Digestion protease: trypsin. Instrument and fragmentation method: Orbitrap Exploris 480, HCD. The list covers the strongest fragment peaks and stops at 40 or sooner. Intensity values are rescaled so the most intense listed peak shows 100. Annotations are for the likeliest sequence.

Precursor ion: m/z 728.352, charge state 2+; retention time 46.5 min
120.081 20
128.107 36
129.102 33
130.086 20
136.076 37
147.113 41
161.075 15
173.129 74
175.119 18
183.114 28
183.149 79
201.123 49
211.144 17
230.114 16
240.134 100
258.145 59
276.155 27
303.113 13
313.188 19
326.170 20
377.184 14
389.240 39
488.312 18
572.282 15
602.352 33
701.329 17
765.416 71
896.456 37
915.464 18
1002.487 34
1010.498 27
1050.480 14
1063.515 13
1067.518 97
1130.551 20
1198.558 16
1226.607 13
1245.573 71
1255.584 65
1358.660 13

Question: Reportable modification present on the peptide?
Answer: None to report.

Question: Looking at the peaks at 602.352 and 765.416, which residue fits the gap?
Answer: Peak-to-peak difference 163.064; matches tyrosine (Y), residue mass 163.063.

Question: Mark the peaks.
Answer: 129.102: y1-H2O, 130.086: y1-NH3, 136.076: Imm-Y, 147.113: y1, 173.129: a2, 183.114: b2-H2O, 201.123: b2, 240.134: b3-H2O, 258.145: b3, 276.155: y2, 303.113: internal MGN, 377.184: internal YNV, 389.240: y3, 488.312: y4, 602.352: y5, 765.416: y6, 896.456: y7, 1010.498: y8, 1067.518: y9, 1198.558: y10, 1255.584: y11

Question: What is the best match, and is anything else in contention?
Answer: VTGMGNMYNVIEK [confident, 99%]